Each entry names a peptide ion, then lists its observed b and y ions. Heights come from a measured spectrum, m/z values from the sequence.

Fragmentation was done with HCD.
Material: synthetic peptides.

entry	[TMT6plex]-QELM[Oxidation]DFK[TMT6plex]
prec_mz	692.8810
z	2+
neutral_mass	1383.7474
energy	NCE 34
Ion m/z              RelativeIntensity    assignment
--------------------------------------------------------------
358.229              44                   b1
376.276              22                   y1
487.271              50                   b2
523.344              100                  y2
600.355              28                   b3
638.371              17                   y3
862.418              17                   b5
END

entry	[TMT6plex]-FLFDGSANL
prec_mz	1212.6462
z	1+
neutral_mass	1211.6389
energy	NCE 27
Ion m/z              RelativeIntensity    assignment
--------------------------------------------------------------
246.145              1                    y2
377.239              19                   b1
490.323              27                   b2
637.391              25                   b3
723.331              2                    y7
752.418              100                  b4
809.440              13                   b5
836.415              4                    y8
896.472              28                   b6
967.509              32                   b7
1081.552             26                   b8
END

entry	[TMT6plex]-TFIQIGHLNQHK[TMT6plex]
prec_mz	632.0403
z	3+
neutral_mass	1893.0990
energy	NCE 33
Ion m/z              RelativeIntensity    assignment
--------------------------------------------------------------
257.171              6                    y2^2
376.276              72                   y1
378.222              18                   y4^2
434.764              38                   y5^2
478.286              15                   b2
503.293              28                   y6^2
513.335              88                   y2
513.800              100                  b7^2
531.804              21                   y7^2
570.342              23                   b8^2
588.346              15                   y8^2
591.370              30                   b3
627.364              50                   b9^2
641.393              22                   y3
691.393              37                   b10^2
708.917              8                    y10^2
719.429              53                   b4
755.436              87                   y4
759.923              7                    b11^2
782.451              9                    y11^2
832.513              32                   b5
868.520              47                   y5
889.534              92                   b6
1005.579             6                    y6
1026.593             18                   b7
END